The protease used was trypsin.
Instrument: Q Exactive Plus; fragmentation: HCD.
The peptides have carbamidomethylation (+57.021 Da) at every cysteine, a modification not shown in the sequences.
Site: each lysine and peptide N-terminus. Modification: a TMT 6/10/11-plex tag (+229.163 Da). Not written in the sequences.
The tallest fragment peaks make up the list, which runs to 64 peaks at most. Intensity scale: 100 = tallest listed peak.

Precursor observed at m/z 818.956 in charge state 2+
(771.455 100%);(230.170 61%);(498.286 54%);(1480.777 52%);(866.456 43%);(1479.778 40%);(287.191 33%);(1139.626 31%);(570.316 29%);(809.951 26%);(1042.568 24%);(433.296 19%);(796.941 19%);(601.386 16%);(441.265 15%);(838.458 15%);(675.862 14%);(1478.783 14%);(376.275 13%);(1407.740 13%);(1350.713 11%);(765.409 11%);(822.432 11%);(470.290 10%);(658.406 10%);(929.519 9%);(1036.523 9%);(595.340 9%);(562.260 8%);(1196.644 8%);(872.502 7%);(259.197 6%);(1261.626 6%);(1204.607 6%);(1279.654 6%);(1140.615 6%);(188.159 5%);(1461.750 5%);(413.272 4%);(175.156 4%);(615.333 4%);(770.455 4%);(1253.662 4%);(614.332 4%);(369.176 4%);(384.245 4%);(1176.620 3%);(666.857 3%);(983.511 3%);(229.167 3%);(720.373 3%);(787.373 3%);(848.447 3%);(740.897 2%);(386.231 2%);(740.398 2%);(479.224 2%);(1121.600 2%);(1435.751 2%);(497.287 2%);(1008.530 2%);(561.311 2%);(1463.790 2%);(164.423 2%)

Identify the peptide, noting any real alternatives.
GPGGPP(ox)GTP(ox)GPAGK, fairly confident

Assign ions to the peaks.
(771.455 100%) y6;(230.170 61%) intact tag;(498.286 54%) b4;(1480.777 52%) none;(866.456 43%) b8;(1479.778 40%) none;(287.191 33%) b1;(1139.626 31%) y10;(570.316 29%) y10++;(809.951 26%) parent-H2O++;(1042.568 24%) y9;(433.296 19%) y2;(796.941 19%) none;(601.386 16%) y4;(441.265 15%) b3;(838.458 15%) a8;(675.862 14%) y13++;(1478.783 14%) none;(376.275 13%) y1;(1407.740 13%) none;(1350.713 11%) y13;(765.409 11%) b7;(822.432 11%) none;(470.290 10%) a4;(658.406 10%) y5;(929.519 9%) y8;(1036.523 9%) b10;(595.340 9%) b5;(562.260 8%) none;(1196.644 8%) y11;(872.502 7%) y7;(259.197 6%) a1;(1261.626 6%) b13;(1204.607 6%) b12;(1279.654 6%) none;(1140.615 6%) none;(188.159 5%) none;(1461.750 5%) none;(413.272 4%) a3;(175.156 4%) none;(615.333 4%) none;(770.455 4%) none;(1253.662 4%) y12;(614.332 4%) none;(369.176 4%) internal PP(ox)GT;(384.245 4%) b2;(1176.620 3%) a12;(666.857 3%) y13-H2O++;(983.511 3%) none;(229.167 3%) none;(720.373 3%) none;(787.373 3%) none;(848.447 3%) b8-H2O;(740.897 2%) none;(386.231 2%) none;(740.398 2%) none;(479.224 2%) internal PGGPP(ox)G;(1121.600 2%) none;(1435.751 2%) none;(497.287 2%) none;(1008.530 2%) a10;(561.311 2%) y10-H2O++;(1463.790 2%) none;(164.423 2%) none

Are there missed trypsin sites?
No missed cleavages.

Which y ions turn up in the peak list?
y1, y2, y4, y5, y6, y7, y8, y9, y10, y11, y12 and y13.

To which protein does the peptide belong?
Collagen alpha-1(III) chain (Fragments) (COL3A1, P12105), residues 596 to 609.

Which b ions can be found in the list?
b1, b2, b3, b4, b5, b7, b8, b10, b12 and b13.